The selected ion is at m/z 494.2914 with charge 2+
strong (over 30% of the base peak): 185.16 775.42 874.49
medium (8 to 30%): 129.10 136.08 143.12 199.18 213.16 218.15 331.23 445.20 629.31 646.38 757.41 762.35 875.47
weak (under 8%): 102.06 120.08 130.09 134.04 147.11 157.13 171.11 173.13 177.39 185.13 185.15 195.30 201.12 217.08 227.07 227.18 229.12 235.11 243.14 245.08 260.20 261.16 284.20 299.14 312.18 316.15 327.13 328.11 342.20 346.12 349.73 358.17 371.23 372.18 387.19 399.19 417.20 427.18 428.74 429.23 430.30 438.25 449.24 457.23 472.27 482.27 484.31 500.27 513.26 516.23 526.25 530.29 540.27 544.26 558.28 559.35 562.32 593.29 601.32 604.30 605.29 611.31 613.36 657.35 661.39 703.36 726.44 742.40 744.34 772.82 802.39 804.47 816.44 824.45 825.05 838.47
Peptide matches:
#1 IVESEVLAK | 0.99
Cleavages seen: 8 of 8; Source protein: Acetyl-coenzyme A carboxylase carboxyl transferase subunit beta (accD, F0RB84); Location: 35-43; Taxon: Cellulophaga lytica; Order taken from the database: none
Peak identities: 102.06: E immonium, 129.10: y1-H2O, 130.09: y1-NH3, 147.11: y1, 185.16: a2, 201.12: y2-NH3, 213.16: b2, 217.08: internal ES, 218.15: y2, 229.12: internal VE, 284.20: internal VLA, 316.15: internal VES, 328.11: internal ESE-H2O, 331.23: y3, 342.20: b3, 346.12: internal ESE, 428.74: y8-H2O++, 429.23: b4, 430.30: y4, 445.20: internal VESE, 530.29: a5, 540.27: b5-H2O, 558.28: b5, 559.35: y5, 646.38: y6, 657.35: b6, 757.41: y7-H2O, 775.42: y7, 874.49: y8

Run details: Species in the dataset: Cellulophaga lytica and Pseudosulfitobacter pseudonitzschiae. Peptides were generated by digestion with trypsin. Fragmentation: HCD; instrument: Orbitrap Exploris 480.